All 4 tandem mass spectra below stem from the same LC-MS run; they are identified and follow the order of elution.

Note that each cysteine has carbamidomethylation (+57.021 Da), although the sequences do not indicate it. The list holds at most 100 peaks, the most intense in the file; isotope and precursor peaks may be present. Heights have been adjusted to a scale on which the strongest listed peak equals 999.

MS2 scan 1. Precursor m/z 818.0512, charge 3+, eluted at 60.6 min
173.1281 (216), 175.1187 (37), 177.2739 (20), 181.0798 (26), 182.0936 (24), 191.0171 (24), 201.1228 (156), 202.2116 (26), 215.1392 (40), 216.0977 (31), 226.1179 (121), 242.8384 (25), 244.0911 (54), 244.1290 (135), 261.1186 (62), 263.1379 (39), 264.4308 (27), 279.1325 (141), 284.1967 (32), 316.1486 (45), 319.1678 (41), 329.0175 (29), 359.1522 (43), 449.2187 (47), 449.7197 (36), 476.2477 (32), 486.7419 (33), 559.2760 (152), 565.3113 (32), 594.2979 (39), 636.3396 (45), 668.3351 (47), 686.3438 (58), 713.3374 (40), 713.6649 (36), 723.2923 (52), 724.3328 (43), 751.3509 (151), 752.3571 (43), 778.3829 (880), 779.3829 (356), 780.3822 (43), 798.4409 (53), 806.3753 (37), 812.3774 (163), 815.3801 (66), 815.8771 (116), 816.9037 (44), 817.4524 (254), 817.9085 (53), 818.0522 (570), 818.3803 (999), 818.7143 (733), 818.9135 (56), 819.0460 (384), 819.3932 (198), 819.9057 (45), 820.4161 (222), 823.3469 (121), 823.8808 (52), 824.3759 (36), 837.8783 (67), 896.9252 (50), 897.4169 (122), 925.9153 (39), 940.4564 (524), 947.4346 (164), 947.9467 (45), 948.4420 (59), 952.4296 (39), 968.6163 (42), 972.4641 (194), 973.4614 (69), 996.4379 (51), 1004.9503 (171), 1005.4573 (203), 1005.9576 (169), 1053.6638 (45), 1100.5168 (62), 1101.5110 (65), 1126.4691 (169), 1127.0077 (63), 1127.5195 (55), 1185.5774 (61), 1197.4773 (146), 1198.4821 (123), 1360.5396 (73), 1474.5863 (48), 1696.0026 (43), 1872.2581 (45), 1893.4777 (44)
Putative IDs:
- SLDKDTYEETGLQGHPSQFSGR, probability 0.99
Precursor mass error: +0.6 ppm; Backbone bonds with an ion: 14 of 21; Species: Homo sapiens; Precursor neutral mass: 2451.132 Da
Annotation: 175.1187 [y1]; 319.1678 [y3]; 594.2979 [y5]; 778.3829 [y7]; 972.4641 [y9]; 486.7419 [y9++]; 1100.5168 [y10]; 686.3438 [y13++]; 815.3801 [y15++]; 896.9252 [y16++]; 947.4346 [y17++]; 1004.9503 [y18++]; 201.1228 [b2]; 316.1486 [b3]; 559.2760 [b5]; 952.4296 [b8]; 837.8783 [b15++]; 449.2187 [y4-NH3]; 897.4169 [y8-H2O]; 806.3753 [y15-H2O++]; 996.4379 [y18-NH3++]; 173.1281 [a2]; 812.3774 [precursor-NH3+++]; 818.0522 [precursor+++]; 216.0977 [SQ internal]; 244.1290 [DK internal]; 359.1522 [DKD internal]; 779.3829 [y7 M+1]; 780.3822 [y7 M+2]; 815.8771 [y15++ M+1]; 818.3803 [precursor+++ M+1]; 818.7143 [precursor+++ M+2]; 819.0460 [precursor+++ M+3]; 973.4614 [y9 M+1]; 1005.4573 [y18++ M+1]; 1005.9576 [y18++ M+2]; 1101.5110 [y10 M+1]

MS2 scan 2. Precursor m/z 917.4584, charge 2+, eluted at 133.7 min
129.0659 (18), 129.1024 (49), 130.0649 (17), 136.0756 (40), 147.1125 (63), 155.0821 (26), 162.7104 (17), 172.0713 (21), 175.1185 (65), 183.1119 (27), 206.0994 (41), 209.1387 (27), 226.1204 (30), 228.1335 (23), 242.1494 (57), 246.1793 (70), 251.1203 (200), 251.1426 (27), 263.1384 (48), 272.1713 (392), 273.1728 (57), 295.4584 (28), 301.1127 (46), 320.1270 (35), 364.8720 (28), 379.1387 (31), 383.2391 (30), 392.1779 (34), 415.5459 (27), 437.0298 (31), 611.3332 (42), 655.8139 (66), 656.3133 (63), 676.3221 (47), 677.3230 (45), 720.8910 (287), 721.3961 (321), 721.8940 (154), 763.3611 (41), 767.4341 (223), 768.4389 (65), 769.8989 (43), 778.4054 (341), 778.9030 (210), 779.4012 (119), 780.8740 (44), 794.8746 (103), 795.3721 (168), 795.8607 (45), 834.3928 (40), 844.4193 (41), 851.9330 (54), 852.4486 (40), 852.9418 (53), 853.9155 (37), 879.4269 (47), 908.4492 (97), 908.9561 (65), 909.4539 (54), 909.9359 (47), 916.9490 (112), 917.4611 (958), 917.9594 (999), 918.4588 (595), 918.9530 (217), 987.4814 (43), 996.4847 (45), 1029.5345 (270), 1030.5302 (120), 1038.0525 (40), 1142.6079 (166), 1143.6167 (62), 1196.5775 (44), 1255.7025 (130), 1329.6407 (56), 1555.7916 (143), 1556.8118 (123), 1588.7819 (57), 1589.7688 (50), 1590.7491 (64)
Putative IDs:
- MFN[+0.9840]GQLLFDRPMHVK, probability 0.98
Precursor mass error: -2.4 ppm; Backbone bonds with an ion: 11 of 14; Species: Homo sapiens; Precursor neutral mass: 1832.902 Da
Annotation: 147.1125 [y1]; 246.1793 [y2]; 383.2391 [y3]; 611.3332 [y5]; 767.4341 [y6]; 1029.5345 [y8]; 1142.6079 [y9]; 1255.7025 [y10]; 720.8910 [y12++]; 1555.7916 [y13]; 778.4054 [y13++]; 851.9330 [y14++]; 794.8746 [b13++]; 844.4193 [b14++]; 129.1024 [y1-H2O]; 769.8989 [y13-NH3++]; 251.1203 [a2]; 908.4492 [precursor-H2O++]; 917.4611 [precursor++]; 242.1494 [QL internal]; 301.1127 [N[+0.9840]GQ internal]; 721.3961 [y12++ M+1]; 721.8940 [y12++ M+2]; 768.4389 [y6 M+1]; 778.9030 [y13++ M+1]; 779.4012 [y13++ M+2]; 795.3721 [b13++ M+1]; 908.9561 [precursor-H2O++ M+1]; 909.4539 [precursor-H2O++ M+2]; 917.9594 [precursor++ M+1]; 918.4588 [precursor++ M+2]; 918.9530 [precursor++ M+3]; 1030.5302 [y8 M+1]; 1143.6167 [y9 M+1]

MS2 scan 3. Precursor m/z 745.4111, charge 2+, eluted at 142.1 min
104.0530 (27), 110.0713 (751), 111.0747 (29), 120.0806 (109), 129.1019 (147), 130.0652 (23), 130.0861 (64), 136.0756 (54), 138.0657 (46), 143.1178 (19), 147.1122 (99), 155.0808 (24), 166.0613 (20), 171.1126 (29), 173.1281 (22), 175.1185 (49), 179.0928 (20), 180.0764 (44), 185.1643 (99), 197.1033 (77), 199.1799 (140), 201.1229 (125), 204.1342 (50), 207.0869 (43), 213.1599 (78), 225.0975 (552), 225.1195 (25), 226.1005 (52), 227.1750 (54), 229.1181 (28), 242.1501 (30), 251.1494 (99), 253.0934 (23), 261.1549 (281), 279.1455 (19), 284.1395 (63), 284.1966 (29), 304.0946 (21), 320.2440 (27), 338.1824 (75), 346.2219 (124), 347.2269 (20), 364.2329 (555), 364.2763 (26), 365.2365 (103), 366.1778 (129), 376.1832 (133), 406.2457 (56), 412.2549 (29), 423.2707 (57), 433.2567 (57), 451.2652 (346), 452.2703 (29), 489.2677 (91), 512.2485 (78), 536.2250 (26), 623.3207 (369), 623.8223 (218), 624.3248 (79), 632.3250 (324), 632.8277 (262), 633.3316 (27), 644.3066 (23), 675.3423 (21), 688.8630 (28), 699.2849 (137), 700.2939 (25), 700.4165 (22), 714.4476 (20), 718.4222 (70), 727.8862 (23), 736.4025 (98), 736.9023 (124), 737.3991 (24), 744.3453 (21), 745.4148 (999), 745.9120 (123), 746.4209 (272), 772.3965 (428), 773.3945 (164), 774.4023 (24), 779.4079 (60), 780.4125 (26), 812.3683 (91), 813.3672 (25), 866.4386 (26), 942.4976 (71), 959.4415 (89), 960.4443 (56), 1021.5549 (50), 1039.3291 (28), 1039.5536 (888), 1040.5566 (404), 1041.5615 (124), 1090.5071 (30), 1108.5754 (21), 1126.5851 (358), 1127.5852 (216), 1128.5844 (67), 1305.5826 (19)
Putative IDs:
- LLHSPGLPWLDGGK, probability 0.99
Precursor mass error: -0.8 ppm; Backbone bonds with an ion: 12 of 13; Species: Homo sapiens; Precursor neutral mass: 1488.808 Da
Annotation: 147.1122 [y1]; 204.1342 [y2]; 261.1549 [y3]; 376.1832 [y4]; 489.2677 [y5]; 675.3423 [y6]; 772.3965 [y7]; 942.4976 [y9]; 1039.5536 [y10]; 1126.5851 [y11]; 632.3250 [y12++]; 688.8630 [y13++]; 227.1750 [b2]; 364.2329 [b3]; 451.2652 [b4]; 718.4222 [b7]; 129.1019 [y1-H2O]; 130.0861 [y1-NH3]; 1108.5754 [y11-H2O]; 623.3207 [y12-H2O++]; 346.2219 [b3-H2O]; 433.2567 [b4-H2O]; 700.4165 [b7-H2O]; 199.1799 [a2]; 423.2707 [a4]; 736.4025 [precursor-H2O++]; 736.9023 [precursor-NH3++]; 143.1178 [GL-CO internal]; 155.0808 [PG internal]; 171.1126 [GL internal]; 197.1033 [HS-CO internal]; 207.0869 [HS-H2O internal]; 225.0975 [HS internal]; 251.1494 [LH internal]; 284.1395 [PW internal]; 338.1824 [LHS internal]; 512.2485 [PWLD internal]; 110.0713 [imm(H)]; 111.0747 [imm(H) M+1]; 226.1005 [HS internal M+1]; 347.2269 [b3-H2O M+1]; 365.2365 [b3 M+1]; 452.2703 [b4 M+1]; 623.8223 [y12-H2O++ M+1]; 624.3248 [y12-H2O++ M+2]; 632.8277 [y12++ M+1]; 633.3316 [y12++ M+2]; 737.3991 [precursor-NH3++ M+1]; 773.3945 [y7 M+1]; 774.4023 [y7 M+2]; 1040.5566 [y10 M+1]; 1041.5615 [y10 M+2]; 1127.5852 [y11 M+1]; 1128.5844 [y11 M+2]
Further peaks fit a co-eluting peptide: DLDGMFIYNCSR (2+), giving 175.1185 [y1]; 229.1181 [b2]; 536.2250 [y4]; 699.2849 [y5]; 812.3683 [y6]; 959.4415 [y7]

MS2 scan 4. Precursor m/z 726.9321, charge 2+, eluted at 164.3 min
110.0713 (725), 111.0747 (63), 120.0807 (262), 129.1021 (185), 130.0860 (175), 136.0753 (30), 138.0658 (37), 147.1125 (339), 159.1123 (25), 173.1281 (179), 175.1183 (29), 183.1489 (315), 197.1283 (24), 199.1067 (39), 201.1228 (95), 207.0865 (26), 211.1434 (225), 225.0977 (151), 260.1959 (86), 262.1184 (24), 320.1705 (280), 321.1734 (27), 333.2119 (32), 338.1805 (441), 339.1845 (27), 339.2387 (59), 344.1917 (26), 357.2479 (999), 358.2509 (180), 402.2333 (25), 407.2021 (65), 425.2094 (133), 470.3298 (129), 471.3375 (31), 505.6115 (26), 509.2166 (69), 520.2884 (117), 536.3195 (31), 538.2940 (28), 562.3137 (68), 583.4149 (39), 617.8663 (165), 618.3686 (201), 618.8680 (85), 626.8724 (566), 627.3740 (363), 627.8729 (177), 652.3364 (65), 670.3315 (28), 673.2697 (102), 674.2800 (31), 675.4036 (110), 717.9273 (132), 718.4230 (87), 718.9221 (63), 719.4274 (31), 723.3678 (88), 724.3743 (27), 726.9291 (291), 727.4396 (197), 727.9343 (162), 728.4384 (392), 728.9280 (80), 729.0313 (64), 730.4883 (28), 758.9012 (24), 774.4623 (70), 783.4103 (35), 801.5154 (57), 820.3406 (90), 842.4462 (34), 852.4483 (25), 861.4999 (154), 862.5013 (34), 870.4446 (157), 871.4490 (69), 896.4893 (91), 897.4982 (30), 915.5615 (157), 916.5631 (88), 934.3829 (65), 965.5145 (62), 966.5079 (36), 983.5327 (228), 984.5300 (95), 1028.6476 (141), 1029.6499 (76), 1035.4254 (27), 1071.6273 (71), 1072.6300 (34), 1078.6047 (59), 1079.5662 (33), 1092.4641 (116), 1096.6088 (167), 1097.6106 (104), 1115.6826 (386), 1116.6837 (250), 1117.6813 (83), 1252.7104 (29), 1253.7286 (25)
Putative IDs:
- SLHSLNAFLLPIK, probability 0.99
Precursor mass error: -0.3 ppm; Backbone bonds with an ion: 11 of 12; Species: Homo sapiens; Precursor neutral mass: 1451.850 Da
Annotation: 147.1125 [y1]; 260.1959 [y2]; 357.2479 [y3]; 470.3298 [y4]; 583.4149 [y5]; 730.4883 [y6]; 801.5154 [y7]; 915.5615 [y8]; 1028.6476 [y9]; 1115.6826 [y10]; 626.8724 [y11++]; 201.1228 [b2]; 338.1805 [b3]; 425.2094 [b4]; 538.2940 [b5]; 652.3364 [b6]; 723.3678 [b7]; 870.4446 [b8]; 983.5327 [b9]; 1096.6088 [b10]; 129.1021 [y1-H2O]; 130.0860 [y1-NH3]; 339.2387 [y3-H2O]; 617.8663 [y11-H2O++]; 320.1705 [b3-H2O]; 407.2021 [b4-H2O]; 520.2884 [b5-H2O]; 965.5145 [b9-H2O]; 1078.6047 [b10-H2O]; 1079.5662 [b10-NH3]; 173.1281 [a2]; 842.4462 [a8]; 717.9273 [precursor-H2O++]; 726.9291 [precursor++]; 183.1489 [LP-CO internal]; 207.0865 [HS-H2O internal]; 211.1434 [LP internal]; 225.0977 [HS internal]; 110.0713 [imm(H)]; 120.0807 [imm(F)]; 111.0747 [imm(H) M+1]; 321.1734 [b3-H2O M+1]; 339.1845 [b3 M+1]; 358.2509 [y3 M+1]; 471.3375 [y4 M+1]; 618.3686 [y11-H2O++ M+1]; 618.8680 [y11-H2O++ M+2]; 627.3740 [y11++ M+1]; 627.8729 [y11++ M+2]; 718.4230 [precursor-H2O++ M+1]; 718.9221 [precursor-H2O++ M+2]; 719.4274 [precursor-H2O++ M+3]; 724.3743 [b7 M+1]; 871.4490 [b8 M+1]; 916.5631 [y8 M+1]; 984.5300 [b9 M+1]; 1029.6499 [y9 M+1]; 1097.6106 [b10 M+1]; 1116.6837 [y10 M+1]; 1117.6813 [y10 M+2]

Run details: The sample is from Homo sapiens. Sample details: strain: K562; treatment: none (nuclear proteome); extract: nuclear extract, FASP digest; method: label-free, SAX fractionation; fraction: SAX pH 6. For these spectra the fragmentation method was HCD.